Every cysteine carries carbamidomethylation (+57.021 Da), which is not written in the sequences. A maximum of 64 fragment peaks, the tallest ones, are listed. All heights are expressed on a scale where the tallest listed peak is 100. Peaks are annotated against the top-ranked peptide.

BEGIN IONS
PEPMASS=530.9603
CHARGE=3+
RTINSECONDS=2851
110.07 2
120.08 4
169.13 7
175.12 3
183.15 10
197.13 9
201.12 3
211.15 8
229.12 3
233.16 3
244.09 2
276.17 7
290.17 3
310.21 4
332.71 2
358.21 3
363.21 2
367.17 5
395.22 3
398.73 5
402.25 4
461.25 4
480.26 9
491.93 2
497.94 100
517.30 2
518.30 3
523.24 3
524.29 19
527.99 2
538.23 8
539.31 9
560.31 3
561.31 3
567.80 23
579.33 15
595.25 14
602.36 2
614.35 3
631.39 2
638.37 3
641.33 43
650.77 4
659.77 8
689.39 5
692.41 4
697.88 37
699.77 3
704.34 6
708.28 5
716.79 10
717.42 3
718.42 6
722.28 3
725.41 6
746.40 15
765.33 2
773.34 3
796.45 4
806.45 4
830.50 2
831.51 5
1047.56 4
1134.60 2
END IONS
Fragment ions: 602.36 (y6+), 689.39 (y7+), 1047.56 (y10+), 524.29 (y10++), 1134.60 (y11+), 567.80 (y11++), 641.33 (y12++), 697.88 (y13++), 746.40 (y14++), 497.94 (y14+++), 197.13 (b2+), 310.21 (b3+), 169.13 (a2+), 358.21 (internal PLF), 120.08 (imm(F))
Plausible peptides:
  VPLFSPNFSEKVGVA	90%
Mods: none
Theoretical neutral mass: 1589.8453 Da
Mass error: +8.6 ppm
Share of listed intensity explained: 55%
Bonds covered: 7 of 14

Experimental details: Sample: Homo sapiens. The technique used to fragment the peptides was HCD.